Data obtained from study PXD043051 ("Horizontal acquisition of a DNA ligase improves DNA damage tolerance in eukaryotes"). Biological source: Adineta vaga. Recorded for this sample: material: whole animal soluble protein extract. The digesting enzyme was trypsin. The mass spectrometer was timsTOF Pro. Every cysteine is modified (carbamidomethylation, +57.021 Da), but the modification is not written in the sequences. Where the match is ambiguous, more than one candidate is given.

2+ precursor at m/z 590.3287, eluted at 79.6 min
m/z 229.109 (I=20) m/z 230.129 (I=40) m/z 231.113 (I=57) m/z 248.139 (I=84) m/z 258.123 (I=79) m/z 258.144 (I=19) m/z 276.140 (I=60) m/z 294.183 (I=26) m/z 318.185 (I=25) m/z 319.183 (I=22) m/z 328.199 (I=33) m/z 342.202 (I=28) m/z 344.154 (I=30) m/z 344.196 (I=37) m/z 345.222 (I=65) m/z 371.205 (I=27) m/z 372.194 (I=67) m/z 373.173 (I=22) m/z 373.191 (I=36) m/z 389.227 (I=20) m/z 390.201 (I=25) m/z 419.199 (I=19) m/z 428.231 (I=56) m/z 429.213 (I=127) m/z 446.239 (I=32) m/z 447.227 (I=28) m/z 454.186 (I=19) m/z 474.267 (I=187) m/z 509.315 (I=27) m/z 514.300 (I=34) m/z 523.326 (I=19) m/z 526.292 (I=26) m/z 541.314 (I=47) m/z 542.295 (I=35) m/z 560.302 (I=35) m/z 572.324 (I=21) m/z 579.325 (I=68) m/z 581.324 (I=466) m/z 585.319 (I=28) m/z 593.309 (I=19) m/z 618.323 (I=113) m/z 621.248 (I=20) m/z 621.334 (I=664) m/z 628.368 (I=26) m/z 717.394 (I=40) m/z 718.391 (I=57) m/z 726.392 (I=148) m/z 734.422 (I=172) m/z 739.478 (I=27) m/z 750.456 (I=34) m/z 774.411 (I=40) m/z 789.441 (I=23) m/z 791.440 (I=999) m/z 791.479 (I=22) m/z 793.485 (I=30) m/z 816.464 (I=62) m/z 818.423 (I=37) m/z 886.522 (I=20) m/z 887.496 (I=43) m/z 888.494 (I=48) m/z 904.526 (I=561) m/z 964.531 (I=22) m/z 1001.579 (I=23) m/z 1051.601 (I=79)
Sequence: QFLGLFEIGR
How sure: confident
Bonds covered: 7 of 9 | Order not fixed by the main ion series: I8-R10
Fragment assignments: a2 at 248.139, b2-H2O at 258.123, y3-NH3 at 328.199, y3 at 345.222, b3-H2O at 371.205, b3-NH3 at 372.194, int. LFE at 390.201, b4-H2O at 428.231, b4-NH3 at 429.213, b4 at 446.239, y4 at 474.267, y9++ at 526.292, b5-H2O at 541.314, b5-NH3 at 542.295, parent-H2O++ at 581.324, y5 at 621.334, y6-NH3 at 717.394, y6 at 734.422, y7-NH3 at 774.411, y7 at 791.440, y8-H2O at 886.522, y8-NH3 at 887.496, y8-NH3 M+1 at 888.494, y8 at 904.526, y9 at 1051.601